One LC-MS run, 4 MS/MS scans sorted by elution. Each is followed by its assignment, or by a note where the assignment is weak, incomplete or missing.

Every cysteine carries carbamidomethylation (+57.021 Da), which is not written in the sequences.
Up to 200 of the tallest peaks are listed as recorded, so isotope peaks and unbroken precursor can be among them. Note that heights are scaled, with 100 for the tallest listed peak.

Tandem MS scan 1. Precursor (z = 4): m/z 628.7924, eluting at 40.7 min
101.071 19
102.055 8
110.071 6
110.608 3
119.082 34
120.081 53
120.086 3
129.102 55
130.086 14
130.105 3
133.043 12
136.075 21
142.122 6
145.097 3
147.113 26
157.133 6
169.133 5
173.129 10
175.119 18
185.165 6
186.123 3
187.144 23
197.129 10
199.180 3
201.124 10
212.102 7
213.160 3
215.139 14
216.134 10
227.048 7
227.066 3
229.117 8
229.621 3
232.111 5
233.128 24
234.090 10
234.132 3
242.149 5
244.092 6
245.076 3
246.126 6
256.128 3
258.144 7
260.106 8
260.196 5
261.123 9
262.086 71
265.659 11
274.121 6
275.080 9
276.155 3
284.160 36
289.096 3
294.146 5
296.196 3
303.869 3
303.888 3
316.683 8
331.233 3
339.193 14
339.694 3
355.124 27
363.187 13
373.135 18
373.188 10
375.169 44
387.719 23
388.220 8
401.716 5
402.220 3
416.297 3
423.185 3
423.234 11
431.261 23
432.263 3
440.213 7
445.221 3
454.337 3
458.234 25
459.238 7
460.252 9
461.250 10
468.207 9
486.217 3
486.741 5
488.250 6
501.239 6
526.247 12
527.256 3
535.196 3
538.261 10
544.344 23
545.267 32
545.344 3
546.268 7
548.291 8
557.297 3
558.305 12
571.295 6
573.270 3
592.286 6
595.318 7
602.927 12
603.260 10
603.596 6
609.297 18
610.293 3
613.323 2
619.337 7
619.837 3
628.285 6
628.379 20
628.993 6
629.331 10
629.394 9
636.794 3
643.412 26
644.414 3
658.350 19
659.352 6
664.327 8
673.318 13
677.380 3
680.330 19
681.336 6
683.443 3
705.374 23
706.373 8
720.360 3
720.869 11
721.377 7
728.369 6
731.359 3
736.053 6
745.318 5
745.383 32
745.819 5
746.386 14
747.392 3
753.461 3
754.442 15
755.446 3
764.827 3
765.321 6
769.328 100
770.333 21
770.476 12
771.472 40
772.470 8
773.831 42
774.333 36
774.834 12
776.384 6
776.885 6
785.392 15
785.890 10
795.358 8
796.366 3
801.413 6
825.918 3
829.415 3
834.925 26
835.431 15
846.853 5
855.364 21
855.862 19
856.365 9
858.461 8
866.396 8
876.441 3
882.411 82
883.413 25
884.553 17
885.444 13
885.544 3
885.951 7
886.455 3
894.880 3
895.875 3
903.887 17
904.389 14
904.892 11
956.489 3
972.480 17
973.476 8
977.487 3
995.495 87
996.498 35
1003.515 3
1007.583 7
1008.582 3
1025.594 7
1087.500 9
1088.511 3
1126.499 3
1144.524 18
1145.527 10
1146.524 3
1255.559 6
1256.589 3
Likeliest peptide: GKCVLFPYGGCQGN(+0.98)GNKFYSEK via the M+1 peak (90%)
Monoisotopic mass: 2510.1359 Da; Share of listed intensity explained: 29%; Protein match: Protein AMBP (AMBP, P02760); Species: Homo sapiens
Explained peaks: imm(Q) = 101.07, imm(E) = 102.06, imm(F) = 120.08, y1-H2O = 129.10, y1-NH3 = 130.09, y1-H2O M+1 = 130.11, imm(C(cam)) = 133.04, imm(Y) = 136.08, y1 = 147.11, b2 = 186.12, y2-H2O = 258.14, internal-GGC = 275.08, y2 = 276.16, y3 = 363.19, internal-CVL = 373.19, b7++ = 401.72, b7++ M+1 = 402.22, b4 = 445.22, y7++ = 458.23, y8++ = 486.74, y4 = 526.25, internal-PYGGC = 535.20, b5 = 558.31, y16+++ = 602.93, y16+++ M+1 = 603.26, y16+++ M+2 = 603.60, y11++ = 636.79, y5 = 673.32, a6 = 677.38, b6 = 705.37, b6 M+1 = 706.37, y13++ = 745.32, y13++ M+1 = 745.82, y14-H2O++ = 764.83, y14-NH3++ = 765.32, y14++ = 773.83, y14++ M+1 = 774.33, y14++ M+2 = 774.83, y6 = 801.41, y15++ = 855.36, y15++ M+1 = 855.86, y15++ M+2 = 856.37, y16-H2O++ = 894.88, y16++ = 903.89, y16++ M+1 = 904.39, y16++ M+2 = 904.89, y8 = 972.48, y8 M+1 = 973.48, y9 = 1087.50, y9 M+1 = 1088.51, y10 = 1144.52, y10 M+1 = 1145.53, y10 M+2 = 1146.52, y11-NH3 = 1255.56

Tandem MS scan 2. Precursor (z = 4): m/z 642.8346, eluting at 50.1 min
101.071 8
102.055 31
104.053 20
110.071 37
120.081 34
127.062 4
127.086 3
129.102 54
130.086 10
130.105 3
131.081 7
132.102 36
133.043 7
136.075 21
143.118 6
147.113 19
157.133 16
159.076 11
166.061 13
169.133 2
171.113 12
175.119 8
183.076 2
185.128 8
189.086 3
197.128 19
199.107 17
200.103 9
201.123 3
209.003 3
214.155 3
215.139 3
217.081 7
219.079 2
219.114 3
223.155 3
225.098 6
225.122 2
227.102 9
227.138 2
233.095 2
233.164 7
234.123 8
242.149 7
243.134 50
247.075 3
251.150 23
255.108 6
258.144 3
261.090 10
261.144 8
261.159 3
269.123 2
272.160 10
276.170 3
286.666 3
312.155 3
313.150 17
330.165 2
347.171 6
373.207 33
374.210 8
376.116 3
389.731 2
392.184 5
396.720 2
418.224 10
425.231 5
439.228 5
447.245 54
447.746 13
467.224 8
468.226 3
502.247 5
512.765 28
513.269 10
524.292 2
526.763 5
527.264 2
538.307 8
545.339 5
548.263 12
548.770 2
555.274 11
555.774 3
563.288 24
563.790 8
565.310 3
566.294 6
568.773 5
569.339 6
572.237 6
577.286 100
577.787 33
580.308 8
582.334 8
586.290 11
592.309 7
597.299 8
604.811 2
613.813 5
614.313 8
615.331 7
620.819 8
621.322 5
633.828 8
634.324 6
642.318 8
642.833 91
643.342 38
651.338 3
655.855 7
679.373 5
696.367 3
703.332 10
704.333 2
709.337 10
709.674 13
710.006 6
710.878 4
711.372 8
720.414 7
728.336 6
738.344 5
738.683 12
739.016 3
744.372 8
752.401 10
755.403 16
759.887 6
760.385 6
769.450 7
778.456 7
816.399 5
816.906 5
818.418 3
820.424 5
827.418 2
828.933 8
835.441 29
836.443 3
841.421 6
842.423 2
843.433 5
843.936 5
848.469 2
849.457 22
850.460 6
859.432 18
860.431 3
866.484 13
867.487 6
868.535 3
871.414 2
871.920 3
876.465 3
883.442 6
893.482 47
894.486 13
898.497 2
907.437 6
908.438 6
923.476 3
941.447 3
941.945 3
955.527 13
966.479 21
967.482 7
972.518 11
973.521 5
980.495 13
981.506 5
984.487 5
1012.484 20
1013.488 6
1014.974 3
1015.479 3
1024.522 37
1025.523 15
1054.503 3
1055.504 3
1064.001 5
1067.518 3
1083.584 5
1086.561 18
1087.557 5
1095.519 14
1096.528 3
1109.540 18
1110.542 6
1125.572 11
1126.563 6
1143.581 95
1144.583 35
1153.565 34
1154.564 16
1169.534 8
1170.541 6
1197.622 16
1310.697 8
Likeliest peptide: IHSEIVKQ(+0.98)SVFKDFYELEPEK via the M+2 peak (80%); else IHSEIVKQSVFKDFYELEPEK via the M+3 peak (10%)
Either deamidation, or the instrument picked a heavier isotope.
Protein match: Glycogen phosphorylase, brain form (PYGB, P11216); Species: Homo sapiens
Explained peaks (best match): imm(E) = 102.06, imm(H) = 110.07, imm(F) = 120.08, y1-H2O = 129.10, y1-NH3 = 130.09, y1-H2O M+1 = 130.11, imm(Y) = 136.08, y1 = 147.11, a2 = 223.16, b2 = 251.15, y2-H2O = 258.14, y3 = 373.21, y3 M+1 = 374.21, a4 = 439.23, b4 = 467.22, b4 M+1 = 468.23, y4 = 502.25, b5 = 580.31, y5 = 615.33, b6 = 679.37, y6 = 744.37, y20+++ = 818.42, y14-H2O++ = 871.41, y14-H2O++ M+1 = 871.92, y7 = 907.44, y7 M+1 = 908.44, b17-NH3++ = 1024.52, y8 = 1054.50, y8 M+1 = 1055.50, y9 = 1169.53, y9 M+1 = 1170.54

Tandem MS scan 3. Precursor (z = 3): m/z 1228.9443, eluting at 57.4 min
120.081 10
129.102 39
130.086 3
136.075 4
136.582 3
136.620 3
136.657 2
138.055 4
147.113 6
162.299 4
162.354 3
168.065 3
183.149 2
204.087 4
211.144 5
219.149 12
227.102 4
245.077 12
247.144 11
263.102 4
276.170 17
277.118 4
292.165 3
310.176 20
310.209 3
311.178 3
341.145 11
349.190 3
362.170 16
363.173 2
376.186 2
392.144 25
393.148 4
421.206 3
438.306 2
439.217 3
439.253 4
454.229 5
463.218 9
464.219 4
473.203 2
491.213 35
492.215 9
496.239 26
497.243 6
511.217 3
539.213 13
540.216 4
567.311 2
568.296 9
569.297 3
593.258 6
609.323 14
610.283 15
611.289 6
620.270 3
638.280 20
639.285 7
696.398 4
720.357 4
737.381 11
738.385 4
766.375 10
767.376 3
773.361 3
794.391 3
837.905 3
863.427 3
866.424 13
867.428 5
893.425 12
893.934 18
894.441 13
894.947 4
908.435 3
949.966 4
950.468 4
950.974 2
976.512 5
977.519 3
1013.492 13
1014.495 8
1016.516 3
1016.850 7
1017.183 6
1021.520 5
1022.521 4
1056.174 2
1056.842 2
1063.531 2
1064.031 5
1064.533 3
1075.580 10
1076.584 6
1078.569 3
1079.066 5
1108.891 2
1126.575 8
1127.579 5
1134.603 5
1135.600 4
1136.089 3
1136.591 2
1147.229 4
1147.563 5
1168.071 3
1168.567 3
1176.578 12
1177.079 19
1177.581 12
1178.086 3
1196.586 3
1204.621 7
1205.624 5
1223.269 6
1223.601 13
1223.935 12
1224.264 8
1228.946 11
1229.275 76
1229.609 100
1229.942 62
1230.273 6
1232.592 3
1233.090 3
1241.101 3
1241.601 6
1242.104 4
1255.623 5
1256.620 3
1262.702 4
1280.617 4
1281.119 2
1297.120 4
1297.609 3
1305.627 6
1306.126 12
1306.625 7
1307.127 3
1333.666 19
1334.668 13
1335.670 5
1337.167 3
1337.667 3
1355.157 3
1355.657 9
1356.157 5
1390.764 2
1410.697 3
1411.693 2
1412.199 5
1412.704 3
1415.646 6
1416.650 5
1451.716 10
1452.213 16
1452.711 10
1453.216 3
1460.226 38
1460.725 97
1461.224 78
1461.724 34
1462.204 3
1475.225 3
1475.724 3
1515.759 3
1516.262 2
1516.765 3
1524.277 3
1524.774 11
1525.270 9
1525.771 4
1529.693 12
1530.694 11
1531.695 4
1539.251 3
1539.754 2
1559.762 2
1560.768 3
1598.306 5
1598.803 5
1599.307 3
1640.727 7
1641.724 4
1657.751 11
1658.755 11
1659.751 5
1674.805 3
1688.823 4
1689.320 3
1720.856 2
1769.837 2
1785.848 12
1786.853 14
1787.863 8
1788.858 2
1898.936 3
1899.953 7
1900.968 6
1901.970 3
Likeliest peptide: VFDEFKPLVEEPQN(+0.98)LIKQNCELFEQLGEYK (65%); else VFDEFKPLVEEPQ(+0.98)NLIKQNCELFEQLGEYK (35%)
The fragments leave the site open.
Protein match: Albumin (ALB, P02768); Species: Homo sapiens
Explained peaks (best match): imm(F) = 120.08, y1-H2O = 129.10, y1-NH3 = 130.09, imm(Y) = 136.08, y1 = 147.11, internal-PL-CO = 183.15, internal-PL = 211.14, a2 = 219.15, internal-EP = 227.10, internal-DE = 245.08, b2 = 247.14, internal-FD = 263.10, internal-FK = 276.17, internal-EF = 277.12, y2-H2O = 292.17, y2 = 310.18, y2 M+1 = 311.18, internal-PQN(+0.98) = 341.15, b3 = 362.17, b3 M+1 = 363.17, internal-FDE = 392.14, internal-FDE M+1 = 393.15, y3-H2O = 421.21, internal-KPLV = 438.31, y3 = 439.22, internal-PLVE = 439.25, internal-PQN(+0.98)L = 454.23, a4 = 463.22, a4 M+1 = 464.22, b4-H2O = 473.20, b4 = 491.21, b4 M+1 = 492.22, y4 = 496.24, y4 M+1 = 497.24, internal-FDEF = 539.21, internal-FDEF M+1 = 540.22, internal-PQN(+0.98)LI = 567.31, internal-PLVEE = 568.30, internal-PLVEE M+1 = 569.30, y5 = 609.32, a5 = 610.28, a5 M+1 = 611.29, b5-H2O = 620.27, b5 = 638.28, b5 M+1 = 639.29, y6-NH3 = 720.36, y6 = 737.38, a6 = 738.39, b6 = 766.38, b6 M+1 = 767.38, b7 = 863.43, y7 = 866.42, y7 M+1 = 867.43, y14++ = 893.43, y14++ M+1 = 893.93, y14++ M+2 = 894.44, y14++ M+3 = 894.95, y15++ = 949.97, y15++ M+1 = 950.47, y15++ M+2 = 950.97, b8 = 976.51, b8 M+1 = 977.52, y8 = 1013.49, y8 M+1 = 1014.50, y17++ = 1064.03, y17++ M+1 = 1064.53, b9 = 1075.58, b9 M+1 = 1076.58, b18++ = 1078.57, b18++ M+1 = 1079.07, y9 = 1126.58, y9 M+1 = 1127.58, y19-NH3++ = 1168.07, y19-NH3++ M+1 = 1168.57, y19++ = 1176.58, y19++ M+1 = 1177.08, y19++ M+2 = 1177.58, y19++ M+3 = 1178.09, b10 = 1204.62, b10 M+1 = 1205.62, precursor-NH3+++ = 1223.27, precursor-NH3+++ M+1 = 1223.60, precursor-NH3+++ M+2 = 1223.94, precursor-NH3+++ M+3 = 1224.26, precursor+++ = 1228.95, y20-NH3++ = 1232.59, y20-NH3++ M+1 = 1233.09, y20++ = 1241.10, y20++ M+1 = 1241.60, y20++ M+2 = 1242.10, y10 = 1255.62, y10 M+1 = 1256.62, y21++ = 1305.63, y21++ M+1 = 1306.13, y21++ M+2 = 1306.63, y21++ M+3 = 1307.13, b11 = 1333.67, b11 M+1 = 1334.67, b11 M+2 = 1335.67, y22++ = 1355.16, y22++ M+1 = 1355.66, y22++ M+2 = 1356.16, y11 = 1415.65, y11 M+1 = 1416.65, y24-NH3++ = 1451.72, y24-NH3++ M+1 = 1452.21, y24-NH3++ M+2 = 1452.71, y24-NH3++ M+3 = 1453.22, y24++ = 1460.23, y24++ M+1 = 1460.73, y24++ M+2 = 1461.22, y24++ M+3 = 1461.72, y25-NH3++ = 1515.76, y25-NH3++ M+1 = 1516.26, y25-NH3++ M+2 = 1516.77, y25++ = 1524.28, y25++ M+1 = 1524.77, y25++ M+2 = 1525.27, y25++ M+3 = 1525.77, y12 = 1529.69, y12 M+1 = 1530.69, y12 M+2 = 1531.70, y13-NH3 = 1640.73, y13-NH3 M+1 = 1641.72, y13 = 1657.75, y13 M+1 = 1658.76, y13 M+2 = 1659.75, y14 = 1785.85, y14 M+1 = 1786.85, y14 M+2 = 1787.86, y14 M+3 = 1788.86, y15 = 1898.94, y15 M+1 = 1899.95, y15 M+2 = 1900.97, y15 M+3 = 1901.97

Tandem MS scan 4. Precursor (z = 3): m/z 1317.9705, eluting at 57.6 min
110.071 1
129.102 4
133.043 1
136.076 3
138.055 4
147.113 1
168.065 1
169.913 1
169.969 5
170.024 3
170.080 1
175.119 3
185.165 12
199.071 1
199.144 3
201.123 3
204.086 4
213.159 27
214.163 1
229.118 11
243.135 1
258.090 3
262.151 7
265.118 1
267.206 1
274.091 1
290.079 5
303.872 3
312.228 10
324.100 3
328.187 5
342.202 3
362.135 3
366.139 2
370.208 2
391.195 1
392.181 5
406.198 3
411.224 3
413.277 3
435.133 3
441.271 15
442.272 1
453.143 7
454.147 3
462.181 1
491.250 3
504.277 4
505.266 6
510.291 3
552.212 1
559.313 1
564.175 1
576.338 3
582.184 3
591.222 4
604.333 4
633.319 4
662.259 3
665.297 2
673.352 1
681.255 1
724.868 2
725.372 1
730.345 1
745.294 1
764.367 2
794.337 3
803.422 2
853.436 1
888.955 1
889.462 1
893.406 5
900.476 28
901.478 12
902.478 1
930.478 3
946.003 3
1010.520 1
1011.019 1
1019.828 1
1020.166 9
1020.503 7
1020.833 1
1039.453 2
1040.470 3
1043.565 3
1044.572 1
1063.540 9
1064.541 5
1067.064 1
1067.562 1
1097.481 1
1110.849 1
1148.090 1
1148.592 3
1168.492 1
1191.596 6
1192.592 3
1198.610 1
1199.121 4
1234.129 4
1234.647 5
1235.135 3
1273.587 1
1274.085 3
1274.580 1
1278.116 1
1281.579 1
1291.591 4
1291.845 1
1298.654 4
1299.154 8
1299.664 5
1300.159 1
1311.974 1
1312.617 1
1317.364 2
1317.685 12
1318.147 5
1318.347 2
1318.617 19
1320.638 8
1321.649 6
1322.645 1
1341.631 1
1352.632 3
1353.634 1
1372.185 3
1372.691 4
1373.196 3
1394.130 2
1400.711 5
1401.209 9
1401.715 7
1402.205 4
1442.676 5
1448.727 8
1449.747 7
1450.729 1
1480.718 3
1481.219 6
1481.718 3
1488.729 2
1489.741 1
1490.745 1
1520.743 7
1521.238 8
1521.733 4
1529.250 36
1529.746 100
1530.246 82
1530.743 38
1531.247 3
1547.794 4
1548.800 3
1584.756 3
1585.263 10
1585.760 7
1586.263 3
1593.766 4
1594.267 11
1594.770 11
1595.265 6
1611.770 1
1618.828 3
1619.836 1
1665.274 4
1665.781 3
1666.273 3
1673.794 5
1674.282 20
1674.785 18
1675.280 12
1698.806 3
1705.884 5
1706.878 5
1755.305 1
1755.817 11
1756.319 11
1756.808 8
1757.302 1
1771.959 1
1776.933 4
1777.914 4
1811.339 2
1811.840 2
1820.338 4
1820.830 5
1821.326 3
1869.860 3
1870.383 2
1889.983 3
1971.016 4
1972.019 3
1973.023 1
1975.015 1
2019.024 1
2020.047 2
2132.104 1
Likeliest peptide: IVVEYCEPCGFEATYLELASAVKEQYPGIEIESR via the M+2 peak (99%)
Monoisotopic mass: 3948.8802 Da; Share of listed intensity explained: 78%; Protein match: Migration and invasion enhancer 1 (MIEN1, Q9BRT3); Species: Homo sapiens
Explained peaks: imm(C(cam)) = 133.04, imm(Y) = 136.08, y1 = 175.12, a2 = 185.17, internal-VV = 199.14, internal-VE-CO = 201.12, b2 = 213.16, b2 M+1 = 214.16, internal-VE = 229.12, internal-LE = 243.14, internal-PC = 258.09, y2 = 262.15, internal-TY = 265.12, internal-CE = 290.08, b3 = 312.23, internal-YC = 324.10, internal-VVE = 328.19, y3 = 391.20, internal-VEY = 392.18, internal-YLE = 406.20, a4 = 413.28, internal-EYC-H2O = 435.13, b4 = 441.27, b4 M+1 = 442.27, internal-EYC = 453.14, internal-EYC M+1 = 454.15, internal-PCGF = 462.18, internal-VVEY = 491.25, y4 = 504.28, internal-PGIEI = 510.29, internal-VEYC = 552.21, a5 = 576.34, internal-EYCE = 582.18, internal-PCGFE = 591.22, b5 = 604.33, y5 = 633.32, internal-PCGFEA = 662.26, y12++ = 724.87, y12++ M+1 = 725.37, b6 = 764.37, y7 = 803.42, y15++ = 853.44, y16++ = 888.96, y16++ M+1 = 889.46, b7 = 893.41, y8 = 900.48, y8 M+1 = 901.48, y8 M+2 = 902.48, y9 = 1063.54, y9 M+1 = 1064.54, y20++ = 1148.09, y20++ M+1 = 1148.59, y10 = 1191.60, y10 M+1 = 1192.59, y21++ = 1198.61, y21++ M+1 = 1199.12, y22++ = 1234.13, y23++ = 1298.65, y23++ M+1 = 1299.15, y23++ M+2 = 1299.66, y23++ M+3 = 1300.16, y11 = 1320.64, y11 M+1 = 1321.65, y11 M+2 = 1322.65, y24++ = 1372.19, y24++ M+1 = 1372.69, y24++ M+2 = 1373.20, y25++ = 1400.71, y25++ M+1 = 1401.21, y25++ M+2 = 1401.72, y25++ M+3 = 1402.21, y12 = 1448.73, y26++ = 1480.72, y26++ M+1 = 1481.22, y26++ M+2 = 1481.72, y27-NH3++ = 1520.74, y27-NH3++ M+1 = 1521.24, y27-NH3++ M+2 = 1521.73, y27++ = 1529.25, y27++ M+1 = 1529.75, y27++ M+2 = 1530.25, y27++ M+3 = 1530.74, y13 = 1547.79, y13 M+1 = 1548.80, y28-H2O++ = 1584.76, y28-NH3++ = 1585.26, y28-NH3++ M+1 = 1585.76, y28-NH3++ M+2 = 1586.26, y28++ = 1593.77, y28++ M+1 = 1594.27, y28++ M+2 = 1594.77, y28++ M+3 = 1595.27, y14 = 1618.83, y14 M+1 = 1619.84, y29-NH3++ = 1665.27, y29-NH3++ M+1 = 1665.78, y29-NH3++ M+2 = 1666.27, y29++ = 1673.79, y29++ M+1 = 1674.28, y29++ M+2 = 1674.79, y29++ M+3 = 1675.28, y15 = 1705.88, y15 M+1 = 1706.88, y30++ = 1755.31, y30++ M+1 = 1755.82, y30++ M+2 = 1756.32, y30++ M+3 = 1756.81, y16 = 1776.93, y31-NH3++ = 1811.34, y31-NH3++ M+1 = 1811.84, y17 = 1889.98, y18 = 2019.02, y19 = 2132.10

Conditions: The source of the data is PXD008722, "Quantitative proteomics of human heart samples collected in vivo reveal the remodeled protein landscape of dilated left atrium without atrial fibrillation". organism=Homo sapiens. Sample details: material: right atrium biopsy; clinical group: mitral valve regurgitation; fraction: 4. Proteins were cut into peptides with trypsin. Fragment spectra were generated by HCD and measured on Q Exactive.